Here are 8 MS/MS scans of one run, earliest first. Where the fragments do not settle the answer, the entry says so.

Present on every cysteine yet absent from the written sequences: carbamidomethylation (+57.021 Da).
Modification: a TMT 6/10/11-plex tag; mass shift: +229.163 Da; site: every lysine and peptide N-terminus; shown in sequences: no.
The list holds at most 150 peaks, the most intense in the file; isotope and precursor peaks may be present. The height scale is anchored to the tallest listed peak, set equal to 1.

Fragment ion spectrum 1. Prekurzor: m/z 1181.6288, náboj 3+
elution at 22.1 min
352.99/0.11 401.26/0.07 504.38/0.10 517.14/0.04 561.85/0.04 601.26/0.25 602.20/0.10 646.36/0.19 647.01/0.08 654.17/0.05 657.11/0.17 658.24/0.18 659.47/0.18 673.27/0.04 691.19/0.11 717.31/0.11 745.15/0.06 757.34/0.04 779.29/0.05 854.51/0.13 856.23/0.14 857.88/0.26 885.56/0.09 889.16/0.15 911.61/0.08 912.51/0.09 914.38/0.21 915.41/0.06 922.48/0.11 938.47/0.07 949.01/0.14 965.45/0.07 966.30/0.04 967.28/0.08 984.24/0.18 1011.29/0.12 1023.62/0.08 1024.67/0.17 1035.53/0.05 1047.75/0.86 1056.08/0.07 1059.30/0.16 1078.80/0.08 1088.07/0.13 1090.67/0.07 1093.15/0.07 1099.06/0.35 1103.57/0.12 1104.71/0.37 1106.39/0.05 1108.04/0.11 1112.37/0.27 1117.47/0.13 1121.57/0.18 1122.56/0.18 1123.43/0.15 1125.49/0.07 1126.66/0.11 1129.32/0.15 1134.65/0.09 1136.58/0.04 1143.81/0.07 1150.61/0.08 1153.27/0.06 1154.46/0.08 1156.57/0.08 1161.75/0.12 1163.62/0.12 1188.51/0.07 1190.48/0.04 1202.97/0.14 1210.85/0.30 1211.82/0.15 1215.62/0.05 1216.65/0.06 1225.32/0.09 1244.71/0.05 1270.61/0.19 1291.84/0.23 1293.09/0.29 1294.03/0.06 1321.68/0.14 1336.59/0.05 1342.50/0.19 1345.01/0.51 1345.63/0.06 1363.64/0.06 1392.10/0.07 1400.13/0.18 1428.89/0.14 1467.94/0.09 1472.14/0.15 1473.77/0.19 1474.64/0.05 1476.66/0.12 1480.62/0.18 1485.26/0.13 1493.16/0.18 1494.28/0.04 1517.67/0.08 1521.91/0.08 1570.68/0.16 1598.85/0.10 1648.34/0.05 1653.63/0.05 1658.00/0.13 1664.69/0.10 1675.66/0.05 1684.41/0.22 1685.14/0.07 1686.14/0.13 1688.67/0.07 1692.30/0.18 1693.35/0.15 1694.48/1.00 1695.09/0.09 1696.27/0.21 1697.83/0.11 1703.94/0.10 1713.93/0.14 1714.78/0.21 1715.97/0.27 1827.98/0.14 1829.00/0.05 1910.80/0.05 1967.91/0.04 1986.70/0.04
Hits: no peptide assigned
Observed mass: 3541.865 Da

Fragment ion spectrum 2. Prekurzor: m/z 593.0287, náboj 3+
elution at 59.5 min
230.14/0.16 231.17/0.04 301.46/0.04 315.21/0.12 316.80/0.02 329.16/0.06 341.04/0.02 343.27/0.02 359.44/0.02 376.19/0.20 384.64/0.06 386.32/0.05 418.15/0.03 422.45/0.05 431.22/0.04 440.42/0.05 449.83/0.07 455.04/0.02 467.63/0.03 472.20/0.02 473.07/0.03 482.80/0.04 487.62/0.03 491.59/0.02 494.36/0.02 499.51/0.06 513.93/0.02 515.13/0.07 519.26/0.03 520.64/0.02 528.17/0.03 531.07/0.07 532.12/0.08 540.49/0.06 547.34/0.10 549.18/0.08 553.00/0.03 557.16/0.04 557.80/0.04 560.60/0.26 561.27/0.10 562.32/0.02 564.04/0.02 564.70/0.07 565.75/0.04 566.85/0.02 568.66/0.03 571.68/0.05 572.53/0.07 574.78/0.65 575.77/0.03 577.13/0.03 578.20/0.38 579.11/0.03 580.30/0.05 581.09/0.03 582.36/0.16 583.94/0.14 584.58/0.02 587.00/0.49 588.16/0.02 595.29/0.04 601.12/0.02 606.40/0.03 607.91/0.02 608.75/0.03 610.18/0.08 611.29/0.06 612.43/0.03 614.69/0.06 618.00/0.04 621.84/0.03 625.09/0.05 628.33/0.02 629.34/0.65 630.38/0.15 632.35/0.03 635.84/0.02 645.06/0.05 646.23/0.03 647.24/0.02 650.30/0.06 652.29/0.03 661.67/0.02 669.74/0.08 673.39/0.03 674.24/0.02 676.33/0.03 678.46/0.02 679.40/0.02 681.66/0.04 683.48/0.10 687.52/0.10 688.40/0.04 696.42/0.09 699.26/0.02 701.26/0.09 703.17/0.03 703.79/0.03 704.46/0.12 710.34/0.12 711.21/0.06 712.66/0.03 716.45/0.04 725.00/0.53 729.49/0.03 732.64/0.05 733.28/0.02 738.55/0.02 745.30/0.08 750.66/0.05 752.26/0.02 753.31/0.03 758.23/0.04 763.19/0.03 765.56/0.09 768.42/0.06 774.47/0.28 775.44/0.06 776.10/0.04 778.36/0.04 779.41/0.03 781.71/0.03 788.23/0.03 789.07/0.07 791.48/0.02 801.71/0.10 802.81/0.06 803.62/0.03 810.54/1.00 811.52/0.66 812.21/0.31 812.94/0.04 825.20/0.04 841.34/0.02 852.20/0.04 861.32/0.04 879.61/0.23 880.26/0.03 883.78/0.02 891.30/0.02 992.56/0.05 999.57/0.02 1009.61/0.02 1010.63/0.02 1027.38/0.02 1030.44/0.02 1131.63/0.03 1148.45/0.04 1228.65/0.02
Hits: no confident match
Observed mass: 1776.064 Da

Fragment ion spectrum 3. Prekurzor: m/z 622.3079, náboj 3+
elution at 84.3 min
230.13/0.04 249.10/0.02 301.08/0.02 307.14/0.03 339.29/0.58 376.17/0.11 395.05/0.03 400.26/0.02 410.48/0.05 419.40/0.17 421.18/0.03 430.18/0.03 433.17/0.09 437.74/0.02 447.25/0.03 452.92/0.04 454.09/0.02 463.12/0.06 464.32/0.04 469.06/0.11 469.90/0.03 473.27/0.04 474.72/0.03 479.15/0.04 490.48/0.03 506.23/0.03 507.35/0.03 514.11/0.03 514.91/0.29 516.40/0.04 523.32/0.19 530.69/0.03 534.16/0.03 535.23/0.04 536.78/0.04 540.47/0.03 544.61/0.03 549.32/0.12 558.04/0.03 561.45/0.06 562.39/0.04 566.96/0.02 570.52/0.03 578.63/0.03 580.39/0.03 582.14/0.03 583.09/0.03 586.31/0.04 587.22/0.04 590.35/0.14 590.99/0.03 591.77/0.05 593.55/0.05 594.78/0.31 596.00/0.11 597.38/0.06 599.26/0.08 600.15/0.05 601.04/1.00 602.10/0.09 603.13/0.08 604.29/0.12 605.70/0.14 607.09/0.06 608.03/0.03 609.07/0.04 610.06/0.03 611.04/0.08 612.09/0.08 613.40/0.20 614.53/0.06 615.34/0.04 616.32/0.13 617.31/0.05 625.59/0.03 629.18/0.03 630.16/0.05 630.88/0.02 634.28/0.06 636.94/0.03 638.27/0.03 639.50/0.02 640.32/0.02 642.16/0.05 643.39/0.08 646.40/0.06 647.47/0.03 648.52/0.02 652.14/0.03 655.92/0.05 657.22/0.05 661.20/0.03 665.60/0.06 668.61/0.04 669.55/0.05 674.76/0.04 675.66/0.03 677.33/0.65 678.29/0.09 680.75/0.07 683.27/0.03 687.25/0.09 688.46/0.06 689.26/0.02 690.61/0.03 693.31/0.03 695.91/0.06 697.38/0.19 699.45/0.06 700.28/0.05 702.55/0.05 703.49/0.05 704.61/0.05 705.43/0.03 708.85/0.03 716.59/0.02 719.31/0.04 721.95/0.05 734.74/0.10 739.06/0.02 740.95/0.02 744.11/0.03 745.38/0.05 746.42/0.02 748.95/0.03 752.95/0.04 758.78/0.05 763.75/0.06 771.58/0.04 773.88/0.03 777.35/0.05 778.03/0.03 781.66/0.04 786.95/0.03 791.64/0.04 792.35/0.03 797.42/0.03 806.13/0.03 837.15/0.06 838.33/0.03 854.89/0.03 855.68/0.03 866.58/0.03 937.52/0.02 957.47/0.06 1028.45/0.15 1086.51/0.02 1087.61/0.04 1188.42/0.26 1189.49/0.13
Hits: {"VASFYCACPM[Oxidation]GK": 0.95}
Molecular formula: C76[13C]8H131N17[15N]2O22S3
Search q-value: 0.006
Protein: Neurogenic locus notch homolog protein 3 (NOTCH3, Q9UM47)
Observed mass: 1863.902 Da
Peak assignments:
ion	m/z
y4	677.33
y4^2	339.29
b8^2	594.78
b7^2	514.91
b8	1188.42
y5^2	419.40
b7	1028.45
b8 isotope	1189.49
y1	376.17
y2	433.17
y4 isotope	678.29
b9^2	643.39
b6	957.47
b4	634.28
b5	797.42
b2	400.26

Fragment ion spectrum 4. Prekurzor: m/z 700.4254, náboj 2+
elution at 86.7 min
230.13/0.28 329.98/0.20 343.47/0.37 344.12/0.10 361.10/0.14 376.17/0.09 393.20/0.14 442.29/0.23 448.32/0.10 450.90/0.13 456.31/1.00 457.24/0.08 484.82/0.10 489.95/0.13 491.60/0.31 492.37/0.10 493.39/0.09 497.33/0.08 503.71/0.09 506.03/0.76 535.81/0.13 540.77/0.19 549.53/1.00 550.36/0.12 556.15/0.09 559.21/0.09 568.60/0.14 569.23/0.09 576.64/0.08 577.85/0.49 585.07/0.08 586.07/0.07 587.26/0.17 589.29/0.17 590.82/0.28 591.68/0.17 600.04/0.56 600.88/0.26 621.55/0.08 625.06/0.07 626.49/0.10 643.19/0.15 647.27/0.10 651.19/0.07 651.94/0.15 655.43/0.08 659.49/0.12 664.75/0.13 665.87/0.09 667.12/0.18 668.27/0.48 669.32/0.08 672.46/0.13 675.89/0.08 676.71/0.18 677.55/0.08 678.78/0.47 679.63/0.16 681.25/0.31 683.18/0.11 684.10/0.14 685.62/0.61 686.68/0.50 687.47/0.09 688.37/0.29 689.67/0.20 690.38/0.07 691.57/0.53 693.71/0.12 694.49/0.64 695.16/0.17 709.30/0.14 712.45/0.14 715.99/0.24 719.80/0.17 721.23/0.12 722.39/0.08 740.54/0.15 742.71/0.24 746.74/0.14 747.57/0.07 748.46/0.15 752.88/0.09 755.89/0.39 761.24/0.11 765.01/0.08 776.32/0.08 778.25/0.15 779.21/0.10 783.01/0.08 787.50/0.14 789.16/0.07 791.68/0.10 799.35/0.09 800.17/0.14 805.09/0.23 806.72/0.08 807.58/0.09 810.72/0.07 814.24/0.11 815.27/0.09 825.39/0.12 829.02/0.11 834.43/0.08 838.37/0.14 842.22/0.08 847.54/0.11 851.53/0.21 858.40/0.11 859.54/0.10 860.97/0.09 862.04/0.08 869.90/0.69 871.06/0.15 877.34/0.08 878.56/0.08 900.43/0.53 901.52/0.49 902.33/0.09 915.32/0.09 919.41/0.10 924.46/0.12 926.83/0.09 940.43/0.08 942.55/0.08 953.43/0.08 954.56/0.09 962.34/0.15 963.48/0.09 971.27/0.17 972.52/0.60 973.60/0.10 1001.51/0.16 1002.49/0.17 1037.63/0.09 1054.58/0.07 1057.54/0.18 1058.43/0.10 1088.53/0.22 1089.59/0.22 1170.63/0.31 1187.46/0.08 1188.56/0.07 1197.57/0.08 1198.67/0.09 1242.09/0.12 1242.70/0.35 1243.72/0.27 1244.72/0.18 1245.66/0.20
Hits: unknown
Observed mass: 1398.836 Da

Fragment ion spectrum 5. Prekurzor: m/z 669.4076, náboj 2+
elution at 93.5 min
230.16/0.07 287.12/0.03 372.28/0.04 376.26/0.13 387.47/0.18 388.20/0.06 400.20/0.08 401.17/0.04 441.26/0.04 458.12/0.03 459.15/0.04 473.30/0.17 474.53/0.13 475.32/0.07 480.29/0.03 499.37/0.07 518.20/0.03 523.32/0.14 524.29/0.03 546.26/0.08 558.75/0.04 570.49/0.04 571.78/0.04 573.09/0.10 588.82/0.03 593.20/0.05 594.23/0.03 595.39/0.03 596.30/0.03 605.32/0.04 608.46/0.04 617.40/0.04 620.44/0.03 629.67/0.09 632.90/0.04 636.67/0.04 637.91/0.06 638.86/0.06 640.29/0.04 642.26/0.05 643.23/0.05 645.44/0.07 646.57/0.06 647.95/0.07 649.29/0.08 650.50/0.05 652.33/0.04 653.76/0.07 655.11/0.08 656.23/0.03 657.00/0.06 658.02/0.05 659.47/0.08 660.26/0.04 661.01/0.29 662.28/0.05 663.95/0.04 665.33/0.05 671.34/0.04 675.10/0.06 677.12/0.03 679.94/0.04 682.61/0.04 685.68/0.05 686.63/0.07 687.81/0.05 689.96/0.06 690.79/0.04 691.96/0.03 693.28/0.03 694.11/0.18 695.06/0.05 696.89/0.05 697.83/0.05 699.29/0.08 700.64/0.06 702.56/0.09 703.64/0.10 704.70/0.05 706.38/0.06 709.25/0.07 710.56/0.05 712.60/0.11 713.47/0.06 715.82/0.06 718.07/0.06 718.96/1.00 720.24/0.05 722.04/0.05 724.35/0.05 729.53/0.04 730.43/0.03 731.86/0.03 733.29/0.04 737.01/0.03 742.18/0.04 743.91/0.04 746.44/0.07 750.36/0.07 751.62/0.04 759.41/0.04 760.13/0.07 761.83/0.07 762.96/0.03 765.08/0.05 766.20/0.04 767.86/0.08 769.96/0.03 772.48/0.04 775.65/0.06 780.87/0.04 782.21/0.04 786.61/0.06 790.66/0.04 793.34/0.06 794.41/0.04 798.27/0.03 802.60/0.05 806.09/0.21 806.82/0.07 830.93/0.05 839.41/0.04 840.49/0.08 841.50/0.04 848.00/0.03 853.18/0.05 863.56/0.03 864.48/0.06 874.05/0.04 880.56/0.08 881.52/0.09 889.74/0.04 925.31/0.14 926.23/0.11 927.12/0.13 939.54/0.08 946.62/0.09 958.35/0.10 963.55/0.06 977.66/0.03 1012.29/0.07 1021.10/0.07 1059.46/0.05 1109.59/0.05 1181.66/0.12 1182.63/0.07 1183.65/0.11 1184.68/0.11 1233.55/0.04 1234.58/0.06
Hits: not identified
Observed mass: 1336.801 Da

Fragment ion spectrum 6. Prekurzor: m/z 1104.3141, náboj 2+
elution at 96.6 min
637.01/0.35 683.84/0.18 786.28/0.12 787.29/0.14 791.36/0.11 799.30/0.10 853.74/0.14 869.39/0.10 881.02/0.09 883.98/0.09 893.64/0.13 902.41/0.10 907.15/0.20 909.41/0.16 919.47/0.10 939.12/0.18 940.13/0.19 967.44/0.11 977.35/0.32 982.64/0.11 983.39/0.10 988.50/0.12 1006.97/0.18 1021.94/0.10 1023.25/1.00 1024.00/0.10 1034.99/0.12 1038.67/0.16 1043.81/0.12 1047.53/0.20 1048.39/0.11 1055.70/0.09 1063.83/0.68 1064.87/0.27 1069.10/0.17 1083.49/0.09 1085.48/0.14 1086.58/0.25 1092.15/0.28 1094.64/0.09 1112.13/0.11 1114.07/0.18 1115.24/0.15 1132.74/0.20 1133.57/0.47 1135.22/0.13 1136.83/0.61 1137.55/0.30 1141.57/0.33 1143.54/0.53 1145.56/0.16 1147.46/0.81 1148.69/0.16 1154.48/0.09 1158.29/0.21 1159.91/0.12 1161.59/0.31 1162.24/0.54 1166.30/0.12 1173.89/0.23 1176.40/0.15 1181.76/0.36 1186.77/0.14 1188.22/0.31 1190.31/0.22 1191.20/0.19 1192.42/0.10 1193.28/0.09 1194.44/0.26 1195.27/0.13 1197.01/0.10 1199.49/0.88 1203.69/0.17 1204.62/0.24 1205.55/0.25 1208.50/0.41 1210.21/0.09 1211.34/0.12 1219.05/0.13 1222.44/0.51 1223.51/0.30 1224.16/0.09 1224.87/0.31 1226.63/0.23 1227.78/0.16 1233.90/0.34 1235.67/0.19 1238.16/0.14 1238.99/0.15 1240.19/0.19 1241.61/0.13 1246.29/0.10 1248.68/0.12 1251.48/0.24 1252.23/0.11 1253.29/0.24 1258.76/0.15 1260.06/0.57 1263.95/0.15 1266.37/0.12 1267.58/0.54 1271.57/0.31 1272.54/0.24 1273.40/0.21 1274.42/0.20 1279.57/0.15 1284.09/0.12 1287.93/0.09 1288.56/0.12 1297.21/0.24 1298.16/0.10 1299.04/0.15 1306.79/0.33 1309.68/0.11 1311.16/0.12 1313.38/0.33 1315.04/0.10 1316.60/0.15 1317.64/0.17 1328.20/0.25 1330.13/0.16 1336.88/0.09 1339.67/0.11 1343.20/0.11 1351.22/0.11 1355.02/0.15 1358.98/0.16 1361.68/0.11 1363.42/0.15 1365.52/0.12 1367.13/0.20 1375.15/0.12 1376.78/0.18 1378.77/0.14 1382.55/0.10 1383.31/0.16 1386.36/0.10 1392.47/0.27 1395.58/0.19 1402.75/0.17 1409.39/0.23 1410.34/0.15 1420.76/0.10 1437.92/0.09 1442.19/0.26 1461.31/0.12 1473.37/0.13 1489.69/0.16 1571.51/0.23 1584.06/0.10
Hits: not identified
Observed mass: 2206.614 Da

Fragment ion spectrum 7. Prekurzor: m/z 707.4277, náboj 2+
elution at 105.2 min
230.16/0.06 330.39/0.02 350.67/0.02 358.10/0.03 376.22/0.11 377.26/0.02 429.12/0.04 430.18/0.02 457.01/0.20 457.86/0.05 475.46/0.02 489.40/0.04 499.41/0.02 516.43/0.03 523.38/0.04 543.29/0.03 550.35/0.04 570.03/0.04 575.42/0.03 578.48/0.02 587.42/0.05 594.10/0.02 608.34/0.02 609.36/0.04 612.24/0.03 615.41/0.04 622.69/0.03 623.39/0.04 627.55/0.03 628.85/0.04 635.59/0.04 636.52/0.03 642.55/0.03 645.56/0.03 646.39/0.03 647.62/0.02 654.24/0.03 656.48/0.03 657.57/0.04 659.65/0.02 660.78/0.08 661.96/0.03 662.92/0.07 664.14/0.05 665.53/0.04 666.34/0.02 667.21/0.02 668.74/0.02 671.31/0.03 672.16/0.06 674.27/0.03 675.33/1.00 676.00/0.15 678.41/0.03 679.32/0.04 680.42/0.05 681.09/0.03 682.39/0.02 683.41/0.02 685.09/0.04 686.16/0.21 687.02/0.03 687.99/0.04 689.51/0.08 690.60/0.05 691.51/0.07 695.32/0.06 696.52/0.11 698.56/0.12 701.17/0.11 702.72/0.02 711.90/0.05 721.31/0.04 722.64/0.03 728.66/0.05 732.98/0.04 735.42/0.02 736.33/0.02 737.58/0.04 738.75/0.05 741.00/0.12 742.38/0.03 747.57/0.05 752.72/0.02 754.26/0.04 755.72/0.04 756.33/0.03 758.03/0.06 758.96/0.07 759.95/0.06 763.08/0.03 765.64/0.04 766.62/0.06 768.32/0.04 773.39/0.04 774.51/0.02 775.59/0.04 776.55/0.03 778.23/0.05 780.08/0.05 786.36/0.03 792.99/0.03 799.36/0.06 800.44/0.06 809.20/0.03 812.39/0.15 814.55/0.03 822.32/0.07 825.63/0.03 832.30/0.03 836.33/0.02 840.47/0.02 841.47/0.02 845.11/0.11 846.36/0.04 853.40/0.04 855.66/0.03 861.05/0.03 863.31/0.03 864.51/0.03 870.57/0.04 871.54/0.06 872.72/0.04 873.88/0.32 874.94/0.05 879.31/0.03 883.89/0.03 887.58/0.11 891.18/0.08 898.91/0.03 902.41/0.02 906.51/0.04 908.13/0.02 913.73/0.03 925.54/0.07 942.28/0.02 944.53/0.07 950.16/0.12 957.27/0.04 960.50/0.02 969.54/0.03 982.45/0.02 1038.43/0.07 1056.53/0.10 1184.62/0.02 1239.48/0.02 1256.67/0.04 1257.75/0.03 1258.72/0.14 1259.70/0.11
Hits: no confident match
Observed mass: 1412.841 Da

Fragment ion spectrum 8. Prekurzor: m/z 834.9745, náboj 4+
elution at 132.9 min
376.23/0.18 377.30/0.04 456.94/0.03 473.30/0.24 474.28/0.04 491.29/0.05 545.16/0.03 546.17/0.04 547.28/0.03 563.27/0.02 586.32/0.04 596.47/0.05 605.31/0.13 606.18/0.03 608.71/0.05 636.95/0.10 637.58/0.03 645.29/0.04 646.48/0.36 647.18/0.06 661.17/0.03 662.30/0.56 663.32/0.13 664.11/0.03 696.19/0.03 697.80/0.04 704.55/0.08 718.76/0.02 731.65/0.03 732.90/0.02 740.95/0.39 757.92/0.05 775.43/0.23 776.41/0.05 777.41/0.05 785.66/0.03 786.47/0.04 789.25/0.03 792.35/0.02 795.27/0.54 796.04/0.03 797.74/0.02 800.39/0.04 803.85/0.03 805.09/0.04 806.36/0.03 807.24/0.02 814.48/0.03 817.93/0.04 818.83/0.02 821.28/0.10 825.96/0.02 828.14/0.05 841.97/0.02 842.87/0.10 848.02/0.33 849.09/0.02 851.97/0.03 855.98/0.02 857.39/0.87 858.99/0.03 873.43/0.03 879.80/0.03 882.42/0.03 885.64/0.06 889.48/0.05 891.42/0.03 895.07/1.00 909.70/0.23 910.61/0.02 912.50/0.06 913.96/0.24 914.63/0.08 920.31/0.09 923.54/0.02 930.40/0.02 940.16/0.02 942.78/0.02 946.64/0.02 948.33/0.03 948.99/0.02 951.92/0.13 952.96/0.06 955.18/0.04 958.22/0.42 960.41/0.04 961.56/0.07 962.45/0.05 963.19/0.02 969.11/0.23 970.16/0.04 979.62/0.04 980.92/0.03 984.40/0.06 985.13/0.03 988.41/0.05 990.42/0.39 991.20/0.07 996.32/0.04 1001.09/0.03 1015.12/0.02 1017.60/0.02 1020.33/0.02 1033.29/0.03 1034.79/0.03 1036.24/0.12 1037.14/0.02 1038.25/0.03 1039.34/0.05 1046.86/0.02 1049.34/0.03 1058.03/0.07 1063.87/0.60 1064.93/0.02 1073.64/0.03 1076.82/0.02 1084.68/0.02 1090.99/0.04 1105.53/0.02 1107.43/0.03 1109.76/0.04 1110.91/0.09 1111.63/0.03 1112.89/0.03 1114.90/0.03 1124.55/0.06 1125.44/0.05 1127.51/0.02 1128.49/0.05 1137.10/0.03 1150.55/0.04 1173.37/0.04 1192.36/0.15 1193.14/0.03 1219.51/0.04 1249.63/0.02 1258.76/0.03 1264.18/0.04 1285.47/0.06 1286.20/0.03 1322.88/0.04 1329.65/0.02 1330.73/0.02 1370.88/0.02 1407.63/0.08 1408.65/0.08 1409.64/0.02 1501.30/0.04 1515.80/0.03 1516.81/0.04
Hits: unknown
Observed mass: 3335.869 Da

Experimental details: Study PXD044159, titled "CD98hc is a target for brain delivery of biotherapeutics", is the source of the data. This sample is of Homo sapiens origin. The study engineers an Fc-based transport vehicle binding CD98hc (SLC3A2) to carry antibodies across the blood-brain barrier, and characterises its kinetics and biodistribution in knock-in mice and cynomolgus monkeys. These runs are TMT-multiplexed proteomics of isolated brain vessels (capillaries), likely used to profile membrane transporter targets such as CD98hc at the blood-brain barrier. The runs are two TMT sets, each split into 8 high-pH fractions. Brain capillaries lysed in DDM buffer, sonicated, reduced/alkylated, TCA-precipitated, LysC/trypsin digested, TMT 10-plex labelled, pooled, high-pH reversed-phase fractionated into 8 fractions; LC-MS2/MS3 on Orbitrap Fusion. Digestion was done with trypsin. The mass spectrometer used was Orbitrap Fusion, with CID as the fragmentation method. The fragment scans are low resolution (about ±0.5 m/z).